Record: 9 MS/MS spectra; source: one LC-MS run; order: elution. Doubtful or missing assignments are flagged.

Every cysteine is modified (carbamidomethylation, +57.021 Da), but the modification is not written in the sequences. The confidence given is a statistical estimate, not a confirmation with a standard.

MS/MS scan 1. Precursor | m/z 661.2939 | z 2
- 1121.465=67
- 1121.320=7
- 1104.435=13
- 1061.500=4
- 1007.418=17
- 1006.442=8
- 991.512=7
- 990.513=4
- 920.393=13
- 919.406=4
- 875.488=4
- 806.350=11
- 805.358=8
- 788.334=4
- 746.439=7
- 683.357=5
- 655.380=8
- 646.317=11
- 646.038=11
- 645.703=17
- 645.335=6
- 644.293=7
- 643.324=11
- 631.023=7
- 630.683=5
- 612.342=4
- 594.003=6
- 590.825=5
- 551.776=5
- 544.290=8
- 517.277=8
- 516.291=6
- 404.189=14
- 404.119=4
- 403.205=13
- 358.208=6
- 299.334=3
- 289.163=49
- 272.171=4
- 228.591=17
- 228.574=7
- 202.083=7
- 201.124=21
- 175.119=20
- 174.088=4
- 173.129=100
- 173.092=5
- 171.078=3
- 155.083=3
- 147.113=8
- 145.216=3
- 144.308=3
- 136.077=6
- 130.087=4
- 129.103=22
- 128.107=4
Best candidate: TVNSNCEIN[+0.9840]NR, probability 0.85; else TVNSN[+0.9840]CEINNR, probability 0.10
The site of the modification is ambiguous.
Monoisotopic mass: 1320.5728 Da
Annotation (top candidate): 173.129 a2, 174.088 int(NS-CO), 175.119 y1, 201.124 b2, 202.083 int(NS), 289.163 y2, 404.189 y3, 517.277 y4, 646.317 y5, 788.334 y6-H2O, 806.350 y6, 920.393 y7, 1007.418 y8, 1104.435 y9-NH3, 1121.465 y9

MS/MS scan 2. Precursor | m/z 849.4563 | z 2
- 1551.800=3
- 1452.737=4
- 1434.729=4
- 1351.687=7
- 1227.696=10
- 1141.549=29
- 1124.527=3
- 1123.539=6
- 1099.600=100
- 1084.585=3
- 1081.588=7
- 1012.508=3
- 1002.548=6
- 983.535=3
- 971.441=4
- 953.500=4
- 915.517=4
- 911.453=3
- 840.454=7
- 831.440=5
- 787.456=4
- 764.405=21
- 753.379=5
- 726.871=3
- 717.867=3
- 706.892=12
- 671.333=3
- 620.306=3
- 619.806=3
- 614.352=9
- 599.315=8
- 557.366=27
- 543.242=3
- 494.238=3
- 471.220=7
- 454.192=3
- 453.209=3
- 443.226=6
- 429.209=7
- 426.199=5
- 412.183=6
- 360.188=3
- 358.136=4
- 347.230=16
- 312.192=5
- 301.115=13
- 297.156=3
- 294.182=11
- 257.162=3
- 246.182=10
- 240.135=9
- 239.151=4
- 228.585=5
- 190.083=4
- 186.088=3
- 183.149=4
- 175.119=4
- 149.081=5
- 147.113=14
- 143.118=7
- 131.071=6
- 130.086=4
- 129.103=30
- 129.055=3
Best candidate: GLN[+0.9840]GQKPSGATEPITVK, probability 0.99
Monoisotopic mass: 1696.8996 Da
Annotation: 129.103 y1-H2O, 130.086 y1-NH3, 143.118 a2, 147.113 y1, 186.088 int(GQ), 246.182 y2, 257.162 int(QK), 294.182 int(PIT-H2O), 301.115 int(N[+0.9840]GQ), 312.192 int(PIT), 347.230 y3, 429.209 int(N[+0.9840]GQK), 443.226 a5, 453.209 b5-H2O, 454.192 b5-NH3, 471.220 b5, 543.242 int(PSGATE), 557.366 y5, 599.315 b6, 614.352 y12²⁺, 619.806 b13²⁺, 620.306 b13²⁺ 13C, 706.892 y14²⁺, 717.867 b15-H2O²⁺, 726.871 b15²⁺, 764.405 y15²⁺, 787.456 y7, 840.454 prec-H2O²⁺, 911.453 b10, 915.517 y9, 1002.548 y10, 1012.508 b11, 1081.588 y11-H2O, 1099.600 y11, 1123.539 b12-H2O, 1124.527 b12-NH3, 1141.549 b12, 1227.696 y12, 1351.687 b14, 1434.729 b15-H2O, 1452.737 b15, 1551.800 b16

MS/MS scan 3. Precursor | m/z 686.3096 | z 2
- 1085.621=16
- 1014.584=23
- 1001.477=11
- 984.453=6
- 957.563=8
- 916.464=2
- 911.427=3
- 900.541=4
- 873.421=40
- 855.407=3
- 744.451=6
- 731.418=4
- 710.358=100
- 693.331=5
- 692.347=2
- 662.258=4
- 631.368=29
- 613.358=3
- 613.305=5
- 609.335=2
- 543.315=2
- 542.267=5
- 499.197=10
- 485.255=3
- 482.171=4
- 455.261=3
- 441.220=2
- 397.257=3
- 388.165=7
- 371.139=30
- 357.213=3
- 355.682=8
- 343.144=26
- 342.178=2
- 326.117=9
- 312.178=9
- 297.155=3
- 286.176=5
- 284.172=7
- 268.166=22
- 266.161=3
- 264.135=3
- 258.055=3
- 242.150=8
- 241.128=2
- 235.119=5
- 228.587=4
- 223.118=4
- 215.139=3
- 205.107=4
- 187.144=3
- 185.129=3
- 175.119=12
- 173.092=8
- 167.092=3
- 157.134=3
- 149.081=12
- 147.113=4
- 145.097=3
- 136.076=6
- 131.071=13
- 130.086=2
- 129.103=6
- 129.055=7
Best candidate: CN[-17.0265]IQYPATEHR, probability 0.70
Annotation: 136.076 immonium Y, 145.097 int(AT-CO), 173.092 int(AT), 175.119 y1, 242.150 int(IQ), 258.055 b2, 312.178 y2, 343.144 a3, 355.682 y6²⁺, 371.139 b3, 441.220 y3, 482.171 b4-NH3, 499.197 b4, 542.267 y4, 613.305 y5, 662.258 b5, 692.347 y6-H2O, 693.331 y6-NH3, 710.358 y6, 855.407 y7-H2O, 873.421 y7, 984.453 y8-NH3, 1001.477 y8

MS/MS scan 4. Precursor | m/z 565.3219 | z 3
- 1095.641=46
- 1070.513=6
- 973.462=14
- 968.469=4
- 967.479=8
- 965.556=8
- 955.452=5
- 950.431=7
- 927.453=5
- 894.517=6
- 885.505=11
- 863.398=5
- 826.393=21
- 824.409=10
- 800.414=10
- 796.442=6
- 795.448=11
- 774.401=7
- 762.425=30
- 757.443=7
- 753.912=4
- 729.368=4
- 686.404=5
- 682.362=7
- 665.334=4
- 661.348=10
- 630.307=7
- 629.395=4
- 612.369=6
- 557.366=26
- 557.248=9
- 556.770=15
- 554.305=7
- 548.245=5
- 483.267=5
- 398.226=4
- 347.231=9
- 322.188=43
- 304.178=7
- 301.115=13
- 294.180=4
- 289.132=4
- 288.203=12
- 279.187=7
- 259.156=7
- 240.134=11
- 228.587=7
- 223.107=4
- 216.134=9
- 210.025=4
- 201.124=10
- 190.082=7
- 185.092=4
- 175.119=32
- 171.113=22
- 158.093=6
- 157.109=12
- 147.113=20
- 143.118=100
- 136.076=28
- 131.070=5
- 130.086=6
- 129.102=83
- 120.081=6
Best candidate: GLN[+0.9840]GQKPLGAAEPITVK, probability 0.98
Monoisotopic mass: 1692.9410 Da
Annotation: 129.102 y1-H2O, 130.086 y1-NH3, 143.118 a2, 147.113 y1, 171.113 b2, 279.187 y5²⁺, 301.115 int(N[+0.9840]GQ), 347.231 y3, 557.366 y5, 612.369 y12²⁺, 686.404 y6, 753.912 y15-NH3²⁺, 757.443 y7, 762.425 y15²⁺, 885.505 y9, 1095.641 y11

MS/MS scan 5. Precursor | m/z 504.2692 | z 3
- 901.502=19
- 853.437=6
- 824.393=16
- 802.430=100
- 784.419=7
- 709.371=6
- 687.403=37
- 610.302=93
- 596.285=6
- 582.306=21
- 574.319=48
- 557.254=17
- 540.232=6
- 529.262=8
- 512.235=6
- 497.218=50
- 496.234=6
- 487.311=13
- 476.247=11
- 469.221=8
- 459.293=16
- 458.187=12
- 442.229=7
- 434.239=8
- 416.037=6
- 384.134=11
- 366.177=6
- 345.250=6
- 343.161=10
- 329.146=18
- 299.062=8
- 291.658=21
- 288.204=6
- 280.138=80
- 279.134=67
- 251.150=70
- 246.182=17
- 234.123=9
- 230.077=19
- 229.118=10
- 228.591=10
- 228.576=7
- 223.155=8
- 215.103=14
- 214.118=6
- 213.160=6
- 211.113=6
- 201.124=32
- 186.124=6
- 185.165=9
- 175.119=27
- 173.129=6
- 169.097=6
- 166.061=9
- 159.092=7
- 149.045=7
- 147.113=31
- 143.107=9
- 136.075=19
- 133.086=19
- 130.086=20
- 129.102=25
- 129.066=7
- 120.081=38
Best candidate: LHN[+0.9840]MIVDLDNVVK, probability 0.99
Monoisotopic mass: 1509.7861 Da
Annotation: 129.102 y1-H2O, 130.086 y1-NH3, 147.113 y1, 173.129 y3²⁺, 185.165 int(IV-CO), 186.124 int(NV-CO), 201.124 int(DL-CO), 213.160 int(IV), 214.118 int(NV), 215.103 int(VD), 223.155 a2, 229.118 int(DL), 230.077 int(DN), 246.182 y2, 251.150 b2, 329.146 int(DNV), 343.161 int(LDN), 345.250 y3, 366.177 b3, 384.134 int(HN[+0.9840]M), 442.229 int(LDNV), 458.187 int(DLDN), 459.293 y4, 469.221 a4, 497.218 b4, 574.319 y5, 582.306 a5, 610.302 b5, 687.403 y6, 709.371 b6, 784.419 y7-H2O, 802.430 y7, 824.393 b7, 901.502 y8

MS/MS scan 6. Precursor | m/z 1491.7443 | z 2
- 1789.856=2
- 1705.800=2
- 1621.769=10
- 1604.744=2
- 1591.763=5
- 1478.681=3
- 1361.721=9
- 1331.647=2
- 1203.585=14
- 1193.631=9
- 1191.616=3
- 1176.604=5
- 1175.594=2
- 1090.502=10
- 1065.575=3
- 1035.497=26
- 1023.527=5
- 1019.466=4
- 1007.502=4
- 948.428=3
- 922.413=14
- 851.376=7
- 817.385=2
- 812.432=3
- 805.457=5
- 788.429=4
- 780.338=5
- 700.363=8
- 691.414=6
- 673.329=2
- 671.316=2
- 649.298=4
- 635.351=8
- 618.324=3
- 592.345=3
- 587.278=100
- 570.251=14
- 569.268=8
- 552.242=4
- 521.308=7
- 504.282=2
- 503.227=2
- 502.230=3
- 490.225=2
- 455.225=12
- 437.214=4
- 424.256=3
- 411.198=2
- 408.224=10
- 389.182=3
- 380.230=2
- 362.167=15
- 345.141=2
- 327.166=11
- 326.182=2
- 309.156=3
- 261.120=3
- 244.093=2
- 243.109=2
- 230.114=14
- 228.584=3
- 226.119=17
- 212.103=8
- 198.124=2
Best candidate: AVPNPVINPYQPAPPSGYFMAAIPQTQN, probability 0.90
Monoisotopic mass: 2981.4746 Da
Annotation: 198.124 int(QP-CO), 212.103 int(PN), 226.119 int(QP), 230.114 int(QT), 243.109 y2-H2O, 244.093 y2-NH3, 261.120 y2, 309.156 int(PNP), 327.166 int(PQT), 345.141 y3-NH3, 362.167 y3, 389.182 int(PYQ), 408.224 int(VPNP), 424.256 int(NPVI), 455.225 int(PQTQ), 490.225 y4, 502.230 int(PPSGY), 503.227 int(NPYQ), 521.308 int(PNPVI), 552.242 int(PSGYF), 569.268 y5-H2O, 570.251 y5-NH3, 587.278 y5, 635.351 int(PNPVIN), 649.298 int(PPSGYF), 691.414 b7, 700.363 y6, 788.429 b8-NH3, 805.457 b8, 1065.575 b10, 1176.604 b11-NH3, 1193.631 b11, 1361.721 b13, 1604.744 y15-NH3, 1621.769 y15, 1789.856 y17

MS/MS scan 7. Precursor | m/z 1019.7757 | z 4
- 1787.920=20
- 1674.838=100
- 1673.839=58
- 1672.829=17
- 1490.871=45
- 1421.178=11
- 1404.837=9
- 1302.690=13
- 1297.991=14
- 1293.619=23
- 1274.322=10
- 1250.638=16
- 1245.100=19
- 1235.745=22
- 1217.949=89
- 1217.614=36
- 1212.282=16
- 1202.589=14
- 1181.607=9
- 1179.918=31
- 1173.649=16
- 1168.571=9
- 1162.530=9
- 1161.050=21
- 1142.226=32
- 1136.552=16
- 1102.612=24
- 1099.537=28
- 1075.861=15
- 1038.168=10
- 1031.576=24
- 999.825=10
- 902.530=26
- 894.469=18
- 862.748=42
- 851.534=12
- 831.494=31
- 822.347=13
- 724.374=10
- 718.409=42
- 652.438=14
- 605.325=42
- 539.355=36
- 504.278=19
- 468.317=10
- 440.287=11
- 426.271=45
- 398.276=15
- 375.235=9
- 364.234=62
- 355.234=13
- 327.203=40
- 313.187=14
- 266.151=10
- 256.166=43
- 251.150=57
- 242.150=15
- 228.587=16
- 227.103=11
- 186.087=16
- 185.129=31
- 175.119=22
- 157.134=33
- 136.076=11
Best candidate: ALAAVLLQALDRPASPPAPSGSQQGPEEEAAEALLTETVR with a sodium ion in place of a proton (+21.982 Da) (unlocalised), probability 0.90
Annotation: 157.134 a2, 175.119 y1, 185.129 b2, 186.087 int(QG), 242.150 int(LQ), 256.166 b3, 266.151 int(PPA), 313.187 int(LQA), 327.203 b4, 355.234 int(LLQ), 375.235 y3, 398.276 a5, 426.271 b5, 504.278 y4, 539.355 b6, 605.325 y5, 652.438 b7, 718.409 y6, 831.494 y7, 851.534 b9, 902.530 y8, 999.825 y29³⁺, 1031.576 y9, 1038.168 y30³⁺, 1075.861 y31³⁺, 1099.537 y32³⁺, 1102.612 y10, 1142.226 y33³⁺, 1161.050 y22²⁺, 1173.649 y11, 1179.918 y34³⁺, 1217.614 y35³⁺, 1217.949 y35³⁺ 13C, 1235.745 b12, 1245.100 y24²⁺, 1250.638 y36³⁺, 1274.322 y37³⁺, 1293.619 y25²⁺, 1297.991 y38³⁺, 1302.690 y12, 1421.178 y28²⁺, 1490.871 b15

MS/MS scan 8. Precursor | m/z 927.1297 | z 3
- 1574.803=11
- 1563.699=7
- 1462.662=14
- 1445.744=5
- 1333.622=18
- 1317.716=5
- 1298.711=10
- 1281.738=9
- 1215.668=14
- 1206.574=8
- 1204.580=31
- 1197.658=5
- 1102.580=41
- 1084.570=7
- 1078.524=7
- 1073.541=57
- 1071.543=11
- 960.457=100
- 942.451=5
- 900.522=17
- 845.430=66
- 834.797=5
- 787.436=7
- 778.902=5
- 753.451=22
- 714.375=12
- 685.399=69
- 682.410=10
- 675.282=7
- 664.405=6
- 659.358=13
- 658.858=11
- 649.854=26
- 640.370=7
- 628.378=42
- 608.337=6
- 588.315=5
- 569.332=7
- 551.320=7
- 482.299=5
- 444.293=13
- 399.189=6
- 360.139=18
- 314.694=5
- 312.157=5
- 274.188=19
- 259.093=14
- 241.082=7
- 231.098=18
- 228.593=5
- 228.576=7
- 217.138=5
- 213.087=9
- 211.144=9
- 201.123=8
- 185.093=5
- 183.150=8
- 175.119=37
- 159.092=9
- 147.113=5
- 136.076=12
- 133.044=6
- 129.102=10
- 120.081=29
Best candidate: LPLSASLAFSDLTEEMLDCGPSGLVR isolated at M+1, probability 0.99
Monoisotopic mass: 2777.3616 Da
Annotation: 120.081 immonium F, 133.044 immonium C(cam), 175.119 y1, 183.150 a2, 185.093 int(PS), 201.123 int(LS), 211.144 b2, 213.087 int(TE-H2O), 231.098 int(TE), 241.082 int(EE-H2O), 259.093 int(EE), 274.188 y2, 314.694 y6²⁺, 360.139 int(TEE), 444.293 y4, 482.299 b5, 551.320 b6-H2O, 569.332 b6, 628.378 y6, 664.405 b7-H2O, 682.410 b7, 685.399 y7, 753.451 b8, 845.430 y8, 900.522 b9, 942.451 y9-H2O, 960.457 y9, 1073.541 y10, 1084.570 b11-H2O, 1102.580 b11, 1197.658 b12-H2O, 1204.580 y11, 1215.668 b12, 1298.711 b13-H2O, 1333.622 y12, 1445.744 b14, 1462.662 y13, 1563.699 y14, 1574.803 b15

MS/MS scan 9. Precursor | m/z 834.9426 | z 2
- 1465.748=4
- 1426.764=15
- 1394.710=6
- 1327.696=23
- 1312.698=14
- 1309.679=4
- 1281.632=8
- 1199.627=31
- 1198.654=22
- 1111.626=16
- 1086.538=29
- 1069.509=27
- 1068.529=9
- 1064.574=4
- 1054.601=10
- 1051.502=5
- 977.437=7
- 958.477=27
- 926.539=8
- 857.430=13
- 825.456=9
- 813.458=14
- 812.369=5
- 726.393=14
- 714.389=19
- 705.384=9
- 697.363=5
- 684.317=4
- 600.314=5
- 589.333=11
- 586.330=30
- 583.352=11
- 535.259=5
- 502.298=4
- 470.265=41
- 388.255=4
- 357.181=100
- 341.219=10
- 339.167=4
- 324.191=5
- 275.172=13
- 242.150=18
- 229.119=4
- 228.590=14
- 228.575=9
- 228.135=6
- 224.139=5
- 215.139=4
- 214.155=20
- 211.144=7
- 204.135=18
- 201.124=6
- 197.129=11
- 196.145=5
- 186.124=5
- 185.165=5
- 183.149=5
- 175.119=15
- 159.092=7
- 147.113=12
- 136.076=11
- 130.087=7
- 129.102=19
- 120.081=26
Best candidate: LFP[+15.9949]LIQ[-17.0265]TMHSNLAGK, probability 0.75
Annotation: 120.081 immonium F, 129.102 y1-H2O, 130.087 y1-NH3, 147.113 y1, 186.124 y2-H2O, 204.135 y2, 242.150 int(LAG), 275.172 y3, 388.255 y4, 502.298 y5, 535.259 y10²⁺, 589.333 y6, 726.393 y7, 857.430 y8, 958.477 y9, 1051.502 y10-H2O, 1069.509 y10, 1281.632 b11, 1394.710 b12, 1465.748 b13

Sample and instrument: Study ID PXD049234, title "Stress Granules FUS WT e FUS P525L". Taxonomy: Homo sapiens. Sample conditions: material: stress granule immunoprecipitate; genotype: FUS P525L; treatment: anti-GFP pull-down (GFP-G3BP1); stress: sodium arsenite 0.5 mM. Digest: trypsin. Instrument: Orbitrap Exploris 480, HCD.